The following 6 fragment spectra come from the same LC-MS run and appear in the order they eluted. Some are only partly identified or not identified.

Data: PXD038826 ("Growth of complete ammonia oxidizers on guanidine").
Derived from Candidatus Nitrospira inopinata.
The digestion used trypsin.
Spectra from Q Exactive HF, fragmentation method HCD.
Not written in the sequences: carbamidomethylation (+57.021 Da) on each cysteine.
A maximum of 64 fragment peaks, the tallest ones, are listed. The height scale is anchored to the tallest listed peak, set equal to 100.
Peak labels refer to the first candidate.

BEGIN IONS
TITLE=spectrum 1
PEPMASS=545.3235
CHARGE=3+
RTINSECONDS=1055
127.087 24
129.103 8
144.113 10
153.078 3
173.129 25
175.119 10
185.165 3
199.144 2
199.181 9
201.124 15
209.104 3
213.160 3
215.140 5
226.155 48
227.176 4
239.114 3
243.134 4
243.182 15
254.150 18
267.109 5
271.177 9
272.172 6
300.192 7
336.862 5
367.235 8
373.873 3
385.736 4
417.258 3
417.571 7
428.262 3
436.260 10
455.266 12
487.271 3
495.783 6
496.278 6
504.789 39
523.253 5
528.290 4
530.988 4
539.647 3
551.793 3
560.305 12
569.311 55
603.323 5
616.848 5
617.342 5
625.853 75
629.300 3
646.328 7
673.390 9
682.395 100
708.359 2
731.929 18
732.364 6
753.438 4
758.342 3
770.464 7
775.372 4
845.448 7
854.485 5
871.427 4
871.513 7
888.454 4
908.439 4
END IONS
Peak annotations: 127.09 = b2-H2O++; 144.11 = a1; 175.12 = y1; 185.17 = internal VI-CO; 199.18 = internal II-CO; 213.16 = internal VI; 215.14 = internal TL; 227.18 = internal II; 239.11 = internal HT; 243.13 = internal IE; 243.18 = a2; 254.15 = b2-NH3; 267.11 = internal EH; 271.18 = b2; 272.17 = y2; 367.24 = b3-NH3; 385.74 = y7++; 417.57 = y11+++; 436.26 = y8++; 455.27 = y12+++; 495.78 = y9-H2O++; 496.28 = y9-NH3++; 504.79 = y9++; 539.65 = p-NH3+++; 560.31 = y10-H2O++; 569.31 = y10++; 616.85 = y11-H2O++; 617.34 = y11-NH3++; 625.85 = y11++; 673.39 = b12-NH3++; 682.40 = y12++; 731.93 = y13++; 753.44 = y7-NH3; 770.46 = y7; 854.49 = y8-NH3; 871.51 = y8
Leading candidate: K[Carbamyl]VIIEHTGATLRPR
Conf.: probable, 85%

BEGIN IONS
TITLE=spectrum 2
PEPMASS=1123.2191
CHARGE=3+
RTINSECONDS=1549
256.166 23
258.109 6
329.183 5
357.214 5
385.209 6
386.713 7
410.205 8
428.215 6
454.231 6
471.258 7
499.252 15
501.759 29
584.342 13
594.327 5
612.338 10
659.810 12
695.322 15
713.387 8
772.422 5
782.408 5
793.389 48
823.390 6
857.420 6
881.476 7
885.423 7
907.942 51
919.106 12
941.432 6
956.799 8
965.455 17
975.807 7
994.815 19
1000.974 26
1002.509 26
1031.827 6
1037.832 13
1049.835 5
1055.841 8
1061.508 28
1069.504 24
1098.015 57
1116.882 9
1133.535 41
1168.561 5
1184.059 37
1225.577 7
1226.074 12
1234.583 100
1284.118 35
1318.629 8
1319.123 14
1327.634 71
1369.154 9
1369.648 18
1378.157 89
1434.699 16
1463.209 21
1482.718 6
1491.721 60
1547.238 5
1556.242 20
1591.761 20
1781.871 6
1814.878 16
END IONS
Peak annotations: 256.17 = b3; 258.11 = internal AEG; 329.18 = internal GGLT; 357.21 = a4; 385.21 = b4; 386.71 = y7++; 471.26 = a6; 499.25 = b6; 501.76 = y9++; 584.34 = a7; 594.33 = b7-H2O; 612.34 = b7; 659.81 = y12++; 695.32 = y13++; 713.39 = b8; 772.42 = y7; 782.41 = b9-H2O; 793.39 = y15++; 857.42 = y16++; 881.48 = b10-H2O; 907.94 = y17++; 965.46 = y18++; 1000.97 = y19++; 1002.51 = y9; 1037.83 = y31+++; 1061.51 = y32+++; 1069.50 = y20++; 1098.02 = y21++; 1116.88 = p-H2O+++; 1133.54 = y22++; 1184.06 = y23++; 1225.58 = y24-H2O++; 1226.07 = y24-NH3++; 1234.58 = y24++; 1284.12 = y25++; 1319.12 = y26-NH3++; 1327.63 = y26++; 1369.15 = y27-H2O++; 1369.65 = y27-NH3++; 1378.16 = y27++; 1434.70 = y28++; 1463.21 = y29++; 1482.72 = y30-H2O++; 1491.72 = y30++; 1547.24 = y31-H2O++; 1556.24 = y31++; 1591.76 = y32++; 1781.87 = b19; 1814.88 = y17
Leading candidate: ALAEGGLTSVTTAGHADTQPVASNDTEAGRAQNR selected as M+1
Conf.: secure, 99%

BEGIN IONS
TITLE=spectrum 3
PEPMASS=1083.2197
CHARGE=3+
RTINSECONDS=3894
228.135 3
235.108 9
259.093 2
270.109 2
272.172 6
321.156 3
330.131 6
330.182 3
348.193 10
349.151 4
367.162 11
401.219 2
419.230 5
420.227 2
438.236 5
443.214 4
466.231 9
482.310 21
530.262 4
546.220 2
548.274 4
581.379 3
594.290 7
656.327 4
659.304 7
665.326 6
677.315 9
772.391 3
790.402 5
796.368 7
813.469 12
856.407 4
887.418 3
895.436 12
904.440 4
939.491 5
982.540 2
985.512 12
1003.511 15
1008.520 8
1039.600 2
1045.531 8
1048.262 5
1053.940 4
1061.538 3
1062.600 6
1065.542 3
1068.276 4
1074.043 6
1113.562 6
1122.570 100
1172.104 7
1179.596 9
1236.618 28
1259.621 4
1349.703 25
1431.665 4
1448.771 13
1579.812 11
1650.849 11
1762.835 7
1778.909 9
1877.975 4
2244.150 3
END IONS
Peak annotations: 228.14 = internal LN; 235.11 = b2; 259.09 = internal EE; 270.11 = internal GPD; 272.17 = y2; 330.13 = internal AEE; 330.18 = b3-H2O; 348.19 = b3; 367.16 = internal PGPD; 401.22 = b4-H2O; 419.23 = b4; 443.21 = internal IAEE; 466.23 = internal PGPDV; 482.31 = y4; 530.26 = b5-H2O; 548.27 = b5; 581.38 = y5; 594.29 = internal PGPDVQ; 659.30 = b6-H2O; 677.32 = b6; 772.39 = b7-H2O; 790.40 = b7; 813.47 = y7; 887.42 = b8-NH3; 904.44 = b8; 939.49 = y18++; 985.51 = y9; 1003.51 = b9; 1045.53 = y20++; 1074.04 = y21++; 1113.56 = y22-H2O++; 1122.57 = y10; 1172.10 = y23++; 1179.60 = y11; 1236.62 = y12; 1349.70 = y13; 1448.77 = y14; 1579.81 = y15; 1650.85 = y16; 1778.91 = y17; 1877.98 = y18; 2244.15 = y22
Leading candidate: SFIAEELNVPGPDVQAMVLGGHGDTMVPLPR selected as M+1
Conf.: secure, 99%

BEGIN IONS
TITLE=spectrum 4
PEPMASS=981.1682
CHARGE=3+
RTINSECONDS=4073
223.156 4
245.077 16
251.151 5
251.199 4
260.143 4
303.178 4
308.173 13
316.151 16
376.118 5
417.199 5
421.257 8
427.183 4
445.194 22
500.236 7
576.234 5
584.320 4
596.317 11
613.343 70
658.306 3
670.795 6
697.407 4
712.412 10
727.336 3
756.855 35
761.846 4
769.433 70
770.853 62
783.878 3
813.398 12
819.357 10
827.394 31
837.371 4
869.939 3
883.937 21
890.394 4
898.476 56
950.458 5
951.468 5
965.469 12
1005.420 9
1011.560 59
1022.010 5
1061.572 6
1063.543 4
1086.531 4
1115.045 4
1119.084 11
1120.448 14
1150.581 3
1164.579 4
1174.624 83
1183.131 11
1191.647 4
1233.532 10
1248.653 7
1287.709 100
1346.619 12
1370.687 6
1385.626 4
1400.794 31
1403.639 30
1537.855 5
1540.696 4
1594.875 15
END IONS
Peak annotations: 223.16 = internal HI-CO; 245.08 = internal DE; 251.15 = internal HI; 260.14 = internal MK; 303.18 = y2; 308.17 = internal IGH; 316.15 = b3; 376.12 = internal DEM; 417.20 = a4; 421.26 = internal LIGH; 427.18 = b4-H2O; 445.19 = b4; 576.23 = b5; 596.32 = y5-NH3; 613.34 = y5; 712.41 = y6; 761.85 = b14-H2O++; 769.43 = y7; 770.85 = b14++; 819.36 = b7; 827.39 = b15++; 883.94 = b16++; 890.39 = b8; 898.48 = y8; 965.47 = b17++; 1005.42 = b9; 1011.56 = y9; 1022.01 = b18++; 1061.57 = y19++; 1086.53 = b19++; 1115.05 = b20++; 1119.08 = y20++; 1120.45 = b10; 1164.58 = b21++; 1174.62 = y10; 1183.13 = y21++; 1233.53 = b11; 1248.65 = y22++; 1287.71 = y11; 1346.62 = b12; 1370.69 = y24++; 1385.63 = b13-H2O; 1400.79 = y12; 1403.64 = b13; 1537.86 = y13; 1540.70 = b14; 1594.88 = y14
Leading candidate: SIDEMKDADDLIGHILYLEGVPNVQR selected as M+1
Conf.: secure, 99%

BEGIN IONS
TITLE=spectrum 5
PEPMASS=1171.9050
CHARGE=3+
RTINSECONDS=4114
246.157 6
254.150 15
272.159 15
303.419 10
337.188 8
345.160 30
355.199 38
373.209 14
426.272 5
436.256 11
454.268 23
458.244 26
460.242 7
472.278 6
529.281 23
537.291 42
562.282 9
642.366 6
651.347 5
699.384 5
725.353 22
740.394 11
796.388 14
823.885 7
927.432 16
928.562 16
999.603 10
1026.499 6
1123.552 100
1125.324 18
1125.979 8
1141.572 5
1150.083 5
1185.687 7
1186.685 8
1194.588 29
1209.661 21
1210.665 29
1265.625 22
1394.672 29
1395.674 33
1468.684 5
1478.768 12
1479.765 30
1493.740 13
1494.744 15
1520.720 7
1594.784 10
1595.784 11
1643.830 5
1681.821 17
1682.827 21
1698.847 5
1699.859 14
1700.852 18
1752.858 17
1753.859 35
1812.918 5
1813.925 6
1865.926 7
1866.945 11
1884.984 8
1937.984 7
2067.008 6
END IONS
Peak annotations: 246.16 = y2; 254.15 = b3-H2O; 272.16 = b3; 355.20 = b4-H2O; 373.21 = b4; 454.27 = b5-H2O; 472.28 = b5; 537.29 = y5; 562.28 = y11++; 725.35 = y7; 740.39 = b8-H2O; 796.39 = y8; 927.43 = y9; 1026.50 = y10; 1123.55 = y11; 1194.59 = y12; 1265.63 = y13; 1394.67 = y14; 1395.67 = y14 M+1; 1493.74 = y15; 1494.74 = y15 M+1; 1594.78 = y16; 1595.78 = y16 M+1; 1681.82 = y17; 1682.83 = y17 M+1; 1752.86 = y18; 1753.86 = y18 M+1; 1865.93 = y19
Leading candidate: TVATVSQASENDLEEAIASTVEAAPVMAGMPGHAR selected as M+3
Conf.: favoured, 65%
Alternatives: TVATVSQASEN[Deamidated]DLEEAIASTVEAAPVMAGMPGHAR selected as M+2 (outside chance, 35%)

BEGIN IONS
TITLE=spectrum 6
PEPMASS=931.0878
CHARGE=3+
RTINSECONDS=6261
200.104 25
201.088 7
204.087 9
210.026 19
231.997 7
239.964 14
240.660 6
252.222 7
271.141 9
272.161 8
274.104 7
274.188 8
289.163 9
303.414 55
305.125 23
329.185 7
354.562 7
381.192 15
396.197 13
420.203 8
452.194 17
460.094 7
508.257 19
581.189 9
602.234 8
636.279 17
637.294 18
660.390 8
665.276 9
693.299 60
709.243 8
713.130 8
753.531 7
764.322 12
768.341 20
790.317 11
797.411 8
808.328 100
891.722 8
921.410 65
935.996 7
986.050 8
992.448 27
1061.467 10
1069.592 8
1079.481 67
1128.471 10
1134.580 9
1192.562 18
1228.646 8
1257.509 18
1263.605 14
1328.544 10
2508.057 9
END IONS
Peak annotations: 200.10 = internal AQ; 201.09 = internal AE; 271.14 = internal AQA; 272.16 = internal AIS; 274.10 = internal SDA; 289.16 = y3; 420.20 = y4; 508.26 = b5; 636.28 = y6; 637.29 = b6; 693.30 = y7; 768.34 = b7; 790.32 = y8-H2O; 808.33 = y8; 921.41 = y9; 992.45 = y10; 1061.47 = y11-H2O; 1079.48 = y11; 1128.47 = b11; 1192.56 = y12; 1257.51 = b12; 1263.61 = y13; 1328.54 = b13
Leading candidate: GFGFVEMSSDAEAQAAISALN[Deamidated]GSEMGGR selected as M+1
Conf.: probable, 90%